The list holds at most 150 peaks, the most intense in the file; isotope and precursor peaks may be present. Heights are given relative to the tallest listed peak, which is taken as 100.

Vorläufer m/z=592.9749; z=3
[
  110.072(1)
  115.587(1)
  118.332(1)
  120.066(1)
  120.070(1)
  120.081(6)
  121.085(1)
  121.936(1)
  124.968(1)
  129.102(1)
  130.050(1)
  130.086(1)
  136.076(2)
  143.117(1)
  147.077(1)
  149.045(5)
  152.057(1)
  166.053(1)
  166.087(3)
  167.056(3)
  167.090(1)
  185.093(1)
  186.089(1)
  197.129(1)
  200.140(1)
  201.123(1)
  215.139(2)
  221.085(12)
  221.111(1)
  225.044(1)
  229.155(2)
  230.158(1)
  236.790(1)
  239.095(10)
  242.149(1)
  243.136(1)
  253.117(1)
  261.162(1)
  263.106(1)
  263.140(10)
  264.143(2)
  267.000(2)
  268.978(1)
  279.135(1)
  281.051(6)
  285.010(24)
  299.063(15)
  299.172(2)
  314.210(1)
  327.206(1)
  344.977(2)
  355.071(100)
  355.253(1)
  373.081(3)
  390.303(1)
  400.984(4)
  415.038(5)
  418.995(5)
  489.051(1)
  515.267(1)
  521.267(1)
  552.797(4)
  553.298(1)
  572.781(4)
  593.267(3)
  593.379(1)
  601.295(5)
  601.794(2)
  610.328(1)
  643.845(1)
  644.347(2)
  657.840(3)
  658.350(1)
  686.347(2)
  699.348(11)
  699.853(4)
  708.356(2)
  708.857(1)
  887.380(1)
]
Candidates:
1. LQRPDGAGPHDGLTVPF (prob. 0.99)
Modified residues: none
Molecular formula: C79H121N23O24
Mass error: +4.2 ppm
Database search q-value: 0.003
Protein: AP-3 complex subunit delta-1 (ap3d1, A0A8M3AM99)
Neutral mass: 1775.903 Da
Residues the ladder does not order: L1-Q2, R3-D5, G6-H10
Peaks accounted for:
mz,ion
699.348,b14-H2O 2+
263.140,y2
120.081,immonium F
601.295,b12 2+
699.853,b14-H2O 2+ isotope
572.781,b11 2+
166.087,y1
657.840,b13 2+
601.794,b12 2+ isotope
708.356,b14 2+
264.143,y2 isotope
242.149,b2
708.857,b14 2+ isotope
610.328,b5
110.072,immonium H
167.090,y1 isotope
515.267,b10 2+
121.085,immonium F isotope

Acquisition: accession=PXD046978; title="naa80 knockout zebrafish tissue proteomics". Sample from Danio rerio. Conditions of this sample: material: gut; genotype: wild type. Peptides were generated by digestion with trypsin. Data were collected with HCD fragmentation on Orbitrap Exploris 480.